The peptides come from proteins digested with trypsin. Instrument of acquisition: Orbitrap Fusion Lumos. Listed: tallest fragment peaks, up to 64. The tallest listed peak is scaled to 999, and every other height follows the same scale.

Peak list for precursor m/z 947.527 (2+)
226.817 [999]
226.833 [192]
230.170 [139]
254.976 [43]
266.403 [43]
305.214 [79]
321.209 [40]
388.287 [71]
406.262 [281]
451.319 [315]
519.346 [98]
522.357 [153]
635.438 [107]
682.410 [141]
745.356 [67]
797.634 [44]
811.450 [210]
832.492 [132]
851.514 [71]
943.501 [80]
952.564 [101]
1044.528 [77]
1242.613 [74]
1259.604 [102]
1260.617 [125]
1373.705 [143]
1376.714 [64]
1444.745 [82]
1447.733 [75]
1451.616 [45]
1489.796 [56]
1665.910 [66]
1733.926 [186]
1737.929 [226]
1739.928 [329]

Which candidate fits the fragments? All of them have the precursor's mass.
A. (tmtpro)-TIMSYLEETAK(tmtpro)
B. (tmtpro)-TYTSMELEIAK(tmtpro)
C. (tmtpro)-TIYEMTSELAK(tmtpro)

Which one? C, (tmtpro)-TIYEMTSELAK(tmtpro). Matched b and y fragment ions: 4 for A, 5 for B and 10 for C.

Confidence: 0.99
Assignments: 451.319 y(1); 522.357 y(2); 635.438 y(3); 851.514 y(5); 952.564 y(6); 406.262 b(1); 519.346 b(2); 682.410 b(3); 811.450 b(4); 1259.604 b(8); 305.214 whole tag; 1260.617 b(8) 13C